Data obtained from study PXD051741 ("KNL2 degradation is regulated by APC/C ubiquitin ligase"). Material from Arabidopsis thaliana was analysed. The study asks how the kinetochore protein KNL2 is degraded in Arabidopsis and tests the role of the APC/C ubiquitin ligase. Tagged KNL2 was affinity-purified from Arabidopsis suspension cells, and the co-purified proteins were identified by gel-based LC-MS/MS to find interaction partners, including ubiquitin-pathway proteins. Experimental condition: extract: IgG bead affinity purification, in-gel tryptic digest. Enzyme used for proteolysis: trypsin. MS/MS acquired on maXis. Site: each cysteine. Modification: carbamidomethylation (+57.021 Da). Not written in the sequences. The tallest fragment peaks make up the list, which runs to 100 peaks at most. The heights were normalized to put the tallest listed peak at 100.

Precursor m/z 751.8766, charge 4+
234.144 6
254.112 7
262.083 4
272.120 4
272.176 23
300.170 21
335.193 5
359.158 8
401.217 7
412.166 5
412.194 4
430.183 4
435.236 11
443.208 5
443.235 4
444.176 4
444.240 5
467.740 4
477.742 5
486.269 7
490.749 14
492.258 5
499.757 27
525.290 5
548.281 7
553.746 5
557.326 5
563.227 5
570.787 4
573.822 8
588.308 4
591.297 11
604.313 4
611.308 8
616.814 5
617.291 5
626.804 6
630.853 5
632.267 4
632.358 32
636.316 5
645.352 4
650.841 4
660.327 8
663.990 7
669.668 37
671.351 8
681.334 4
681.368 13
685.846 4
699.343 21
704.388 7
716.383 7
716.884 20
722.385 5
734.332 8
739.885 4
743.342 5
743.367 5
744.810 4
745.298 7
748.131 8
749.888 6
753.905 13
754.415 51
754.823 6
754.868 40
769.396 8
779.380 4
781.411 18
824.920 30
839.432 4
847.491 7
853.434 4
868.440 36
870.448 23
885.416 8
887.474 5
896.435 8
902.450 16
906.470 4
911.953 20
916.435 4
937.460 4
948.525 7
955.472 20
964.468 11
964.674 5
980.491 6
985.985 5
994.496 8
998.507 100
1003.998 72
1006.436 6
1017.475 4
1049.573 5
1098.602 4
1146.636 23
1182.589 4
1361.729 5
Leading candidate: IWTRPDTQPSSSSEATNPTTSKPSLTSK
Match probability: 99%
Runners-up: none found
Calculated mass: 3003.4785 Da
Explained intensity: 59%
Residues the ladder does not order: P5-D6, T16-N17, S21-K22, P23-L25, S27-K28
Peak identities:
m/z 234.144: y2
m/z 272.176: a2
m/z 300.170: b2
m/z 335.193: y3
m/z 359.158: internal-PSSS
m/z 401.217: b3
m/z 490.749: b8-H2O^2
m/z 499.757: b8^2
m/z 525.290: y10^2
m/z 548.281: b9^2
m/z 557.326: b4
m/z 573.822: y11^2
m/z 626.804: b11-NH3^2
m/z 632.358: y6
m/z 669.668: y20^3
m/z 681.368: y13^2
m/z 716.884: y14^2
m/z 769.396: b6
m/z 781.411: y15^2
m/z 824.920: y16^2
m/z 847.491: y8
m/z 868.440: y17^2
m/z 870.448: b7
m/z 902.450: y26^3
m/z 911.953: y18^2
m/z 948.525: y9
m/z 955.472: y19^2
m/z 964.468: y27^3
m/z 980.491: b8-H2O
m/z 998.507: b8
m/z 1003.998: y20^2
m/z 1049.573: y10
m/z 1146.636: y11
m/z 1182.589: b10
m/z 1361.729: y13